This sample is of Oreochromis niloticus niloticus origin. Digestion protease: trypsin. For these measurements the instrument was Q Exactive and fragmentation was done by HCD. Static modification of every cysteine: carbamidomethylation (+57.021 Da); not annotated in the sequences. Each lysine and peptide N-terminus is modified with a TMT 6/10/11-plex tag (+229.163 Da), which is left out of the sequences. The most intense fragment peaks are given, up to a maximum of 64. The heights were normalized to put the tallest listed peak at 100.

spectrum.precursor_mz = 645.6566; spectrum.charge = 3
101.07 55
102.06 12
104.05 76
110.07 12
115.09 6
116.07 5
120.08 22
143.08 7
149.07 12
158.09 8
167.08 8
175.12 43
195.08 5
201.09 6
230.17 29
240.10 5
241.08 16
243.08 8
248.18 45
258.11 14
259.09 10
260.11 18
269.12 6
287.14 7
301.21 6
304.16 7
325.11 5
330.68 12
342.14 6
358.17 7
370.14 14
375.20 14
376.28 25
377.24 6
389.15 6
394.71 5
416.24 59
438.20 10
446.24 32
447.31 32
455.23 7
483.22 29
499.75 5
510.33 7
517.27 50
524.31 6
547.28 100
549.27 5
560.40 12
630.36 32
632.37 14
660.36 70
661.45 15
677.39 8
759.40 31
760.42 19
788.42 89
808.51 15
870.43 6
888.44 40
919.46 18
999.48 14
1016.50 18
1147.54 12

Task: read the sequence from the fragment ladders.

The precursor ion (m/z 645.6566, charge 3+) has a neutral mass of 1933.948 Da.

y ladder as read from the C-terminus, with water plus a proton (19.018) as the base:
y1 175.12: +156.10 = R
y2 304.16: +129.04 = E
y3 375.20: +71.04 = A
y4 446.24: +71.04 = A
y5 517.27: +71.03 = A
y6 630.36: +113.09 = L/I
y7 759.40: +129.04 = E
y8 888.44: +129.04 = E
y9 1016.50: +128.06 = Q
y10 1147.54: +131.04 = M
Last y ion to whole peptide (MH+): 787.42 = an unread stretch

b ions: N-terminus first, starting mass one proton (1.007):
b1 301.21: +300.20 = A with the terminal +229.16
b2 416.24: +115.03 = D
b3 547.28: +131.04 = M
b4 660.36: +113.08 = L/I
b5 788.42: +128.06 = Q
b6 919.46: +131.04 = M

The matched peptide reads ADMLQMQEELAAAER and has a calculated mass of 1933.944 Da. The ladders do not distinguish L from I.

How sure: 0.99
What each peak is: 101.07 [Q immonium], 102.06 [E immonium], 104.05 [M immonium], 115.09 [int AA-CO], 143.08 [int AA], 158.09 [y(1)-NH3], 175.12 [y(1)], 201.09 [int AE], 230.17 [cleaved tag], 240.10 [int QE-H2O], 241.08 [int EE-H2O], 258.11 [int QE], 259.09 [int EE], 260.11 [int QM], 287.14 [y(2)-NH3], 301.21 [b(1)], 304.16 [y(2)], 358.17 [y(3)-NH3], 375.20 [y(3)], 389.15 [int MQE], 416.24 [b(2)], 446.24 [y(4)], 499.75 [y(9)-H2O++], 517.27 [y(5)], 547.28 [b(3)], 630.36 [y(6)], 632.37 [a(4)], 660.36 [b(4)], 759.40 [y(7)], 788.42 [b(5)], 870.43 [y(8)-H2O], 888.44 [y(8)], 919.46 [b(6)], 999.48 [y(9)-NH3], 1016.50 [y(9)], 1147.54 [y(10)]